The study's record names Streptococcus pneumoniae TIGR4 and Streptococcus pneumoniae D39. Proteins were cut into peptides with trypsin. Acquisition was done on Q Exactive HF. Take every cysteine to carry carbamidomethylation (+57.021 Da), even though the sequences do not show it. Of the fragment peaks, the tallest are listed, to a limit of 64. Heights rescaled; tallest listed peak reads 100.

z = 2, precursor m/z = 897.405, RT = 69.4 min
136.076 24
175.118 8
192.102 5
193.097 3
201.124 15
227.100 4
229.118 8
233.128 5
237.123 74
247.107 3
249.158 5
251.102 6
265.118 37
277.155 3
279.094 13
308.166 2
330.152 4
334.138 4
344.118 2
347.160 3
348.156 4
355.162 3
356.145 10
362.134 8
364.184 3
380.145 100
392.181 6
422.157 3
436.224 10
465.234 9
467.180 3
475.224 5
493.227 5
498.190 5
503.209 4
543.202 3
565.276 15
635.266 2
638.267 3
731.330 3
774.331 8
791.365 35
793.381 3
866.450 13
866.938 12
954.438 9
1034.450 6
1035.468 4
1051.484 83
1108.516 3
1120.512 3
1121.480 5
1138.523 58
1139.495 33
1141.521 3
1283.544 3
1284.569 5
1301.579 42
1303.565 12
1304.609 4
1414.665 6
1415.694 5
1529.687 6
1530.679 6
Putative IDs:
1. TYDIYSPYPEEFNR (prob. 0.99)
Share of listed intensity explained: 79%
From protein: UDP-N-acetylglucosamine 2-epimerase (non-hydrolyzing) (cps4I, A0A0H2UNF3)
Position in protein: 123-136
Organism: Streptococcus pneumoniae
Precursor neutral mass: 1792.795 Da
Order taken from the database: T1-Y2, P9-E10, F12-N13
Ion assignments:
- Y immonium, 136.076
- y1, 175.118
- internal-DI-CO, 201.124
- internal-PE, 227.100
- internal-DI, 229.118
- a2, 237.123
- b2-H2O, 247.107
- internal-IY-CO, 249.158
- internal-YS, 251.102
- b2, 265.118
- internal-IY, 277.155
- internal-YSP, 348.156
- internal-PEE, 356.145
- b3-H2O, 362.134
- internal-IYS, 364.184
- b3, 380.145
- internal-YDI, 392.181
- y3, 436.224
- a4, 465.234
- b4-H2O, 475.224
- b4, 493.227
- y4, 565.276
- y6-NH3, 774.331
- y6, 791.365
- y7, 954.438
- y8-NH3, 1034.450
- y8, 1051.484
- y9-H2O, 1120.512
- y9-NH3, 1121.480
- y9, 1138.523
- y10-NH3, 1284.569
- y10, 1301.579
- y11, 1414.665
- y12, 1529.687
- y12 13C, 1530.679